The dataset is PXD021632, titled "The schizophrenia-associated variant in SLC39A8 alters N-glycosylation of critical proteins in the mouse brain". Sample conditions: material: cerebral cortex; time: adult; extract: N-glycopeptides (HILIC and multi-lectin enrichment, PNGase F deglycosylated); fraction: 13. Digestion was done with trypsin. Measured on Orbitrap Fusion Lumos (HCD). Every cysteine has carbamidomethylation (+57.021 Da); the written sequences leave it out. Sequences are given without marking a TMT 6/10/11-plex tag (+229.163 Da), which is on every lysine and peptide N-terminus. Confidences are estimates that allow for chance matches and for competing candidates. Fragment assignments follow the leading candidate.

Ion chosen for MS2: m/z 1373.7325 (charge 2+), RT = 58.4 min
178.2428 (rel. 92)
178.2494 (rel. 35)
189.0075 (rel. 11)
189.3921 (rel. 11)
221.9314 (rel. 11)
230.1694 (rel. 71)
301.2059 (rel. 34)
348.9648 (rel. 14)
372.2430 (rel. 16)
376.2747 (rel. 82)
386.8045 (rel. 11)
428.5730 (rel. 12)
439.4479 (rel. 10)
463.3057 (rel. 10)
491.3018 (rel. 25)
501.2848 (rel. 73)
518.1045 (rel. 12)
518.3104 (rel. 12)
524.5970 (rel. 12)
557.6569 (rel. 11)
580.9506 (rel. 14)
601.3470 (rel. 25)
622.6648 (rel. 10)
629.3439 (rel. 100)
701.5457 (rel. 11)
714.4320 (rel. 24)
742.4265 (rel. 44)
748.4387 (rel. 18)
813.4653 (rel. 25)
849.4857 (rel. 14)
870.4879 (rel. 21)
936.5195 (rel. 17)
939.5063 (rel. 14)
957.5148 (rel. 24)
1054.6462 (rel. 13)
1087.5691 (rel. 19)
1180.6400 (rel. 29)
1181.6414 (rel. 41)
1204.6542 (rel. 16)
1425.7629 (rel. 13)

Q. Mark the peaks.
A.
- 376.27: y1
- 491.30: y2
- 748.44: y5
- 849.49: y6
- 936.52: y7
- 1180.64: y9
- 301.21: b1
- 372.24: b2
- 501.28: b3
- 629.34: b4
- 742.43: b5
- 813.47: b6
- 870.49: b7
- 957.51: b8
- 939.51: b8-H2O
- 1087.57: b9-NH3
- 601.35: a4
- 714.43: a5
- 230.17: intact tag
- 1181.64: y9 iso1

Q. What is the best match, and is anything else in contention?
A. AAEQIAGSFVYSIPFSTGTVN(deam)K - 99%

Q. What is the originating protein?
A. Voltage-dependent calcium channel subunit alpha-2/delta-3 (Cacna2d3, Q9Z1L5), residues 773 to 794.

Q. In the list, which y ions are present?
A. y1, y2, y5, y6, y7 and y9.

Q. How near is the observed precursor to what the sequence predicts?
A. Against the calculated m/z of 1373.7388, the error is -4.6 ppm.

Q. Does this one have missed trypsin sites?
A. None.